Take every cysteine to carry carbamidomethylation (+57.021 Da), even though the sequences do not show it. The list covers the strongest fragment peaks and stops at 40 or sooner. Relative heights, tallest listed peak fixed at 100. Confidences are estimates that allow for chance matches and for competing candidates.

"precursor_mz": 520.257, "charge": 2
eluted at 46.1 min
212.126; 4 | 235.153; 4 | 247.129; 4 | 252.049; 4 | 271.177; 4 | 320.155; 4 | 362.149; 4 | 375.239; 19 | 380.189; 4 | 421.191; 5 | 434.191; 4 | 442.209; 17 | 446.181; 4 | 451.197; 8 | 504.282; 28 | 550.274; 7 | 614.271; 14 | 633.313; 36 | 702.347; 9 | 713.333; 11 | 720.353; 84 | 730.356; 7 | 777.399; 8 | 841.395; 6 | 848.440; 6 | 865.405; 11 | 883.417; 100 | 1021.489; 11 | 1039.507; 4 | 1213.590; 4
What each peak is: y(3) 375.239; y(4) 504.282; y(5) 633.313; y(6) 720.353; y(7) 883.417; y(7)^2+ 442.209; b(3) 320.155; b(8) 865.405; y(2)-17 271.177; y(6)-18 702.347; precursor 1039.507
ID: GVYSEESLR [99%]
Modified residues: none; Molecular formula: C44H70N12O17; Backbone bonds with an ion: 6 of 8; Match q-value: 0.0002

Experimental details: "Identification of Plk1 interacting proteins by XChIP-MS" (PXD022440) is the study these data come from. The sample under study is from Xenopus laevis. Formaldehyde cross-linked nuclei, sonication, immunoprecipitation with anti-Plk1 or pre-immune serum on protein A Sepharose, short SDS-PAGE, in-gel trypsin digestion; nanoRSLC C18 75 cm, 180 min gradient, TripleTOF 4600, DDA top 20 CID. Enzyme used for proteolysis: trypsin. Measured on TripleTOF 4600.